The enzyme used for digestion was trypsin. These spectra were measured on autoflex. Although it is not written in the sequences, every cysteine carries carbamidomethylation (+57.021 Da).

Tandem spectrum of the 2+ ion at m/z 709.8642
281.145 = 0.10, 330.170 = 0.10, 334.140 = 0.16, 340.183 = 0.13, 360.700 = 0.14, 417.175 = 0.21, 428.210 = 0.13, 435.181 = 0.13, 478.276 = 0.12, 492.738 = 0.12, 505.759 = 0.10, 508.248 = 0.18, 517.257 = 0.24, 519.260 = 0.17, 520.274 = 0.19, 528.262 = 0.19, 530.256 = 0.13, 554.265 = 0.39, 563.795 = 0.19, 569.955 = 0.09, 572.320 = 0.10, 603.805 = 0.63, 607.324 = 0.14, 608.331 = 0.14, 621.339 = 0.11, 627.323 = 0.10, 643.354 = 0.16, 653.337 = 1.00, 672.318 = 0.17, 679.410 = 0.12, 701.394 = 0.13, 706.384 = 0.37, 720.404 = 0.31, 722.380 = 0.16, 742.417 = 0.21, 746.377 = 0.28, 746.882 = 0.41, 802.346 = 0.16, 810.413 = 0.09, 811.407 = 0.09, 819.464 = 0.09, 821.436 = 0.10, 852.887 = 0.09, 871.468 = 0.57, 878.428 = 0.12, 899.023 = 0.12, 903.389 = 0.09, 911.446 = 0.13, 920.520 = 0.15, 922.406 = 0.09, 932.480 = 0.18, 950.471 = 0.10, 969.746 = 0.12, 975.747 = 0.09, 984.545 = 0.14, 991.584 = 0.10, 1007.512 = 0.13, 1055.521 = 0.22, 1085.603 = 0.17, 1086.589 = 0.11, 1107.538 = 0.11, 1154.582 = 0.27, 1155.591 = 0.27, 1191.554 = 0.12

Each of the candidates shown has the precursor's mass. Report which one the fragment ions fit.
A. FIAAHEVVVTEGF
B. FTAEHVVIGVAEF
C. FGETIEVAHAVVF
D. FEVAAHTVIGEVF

C

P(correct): 0.99
Fragment annotation: b3 at 334.140, b4-H2O at 417.175, b4 at 435.181, b9(2+) at 492.738, b10-H2O(2+) at 519.260, b10(2+) at 528.262, b5-H2O at 530.256, y5 at 572.320, b12(2+) at 627.323, y6 at 643.354, y7 at 742.417, y8 at 871.468, y9 at 984.545, b10 at 1055.521, y10 at 1085.603, b11 at 1154.582, b11 iso1 at 1155.591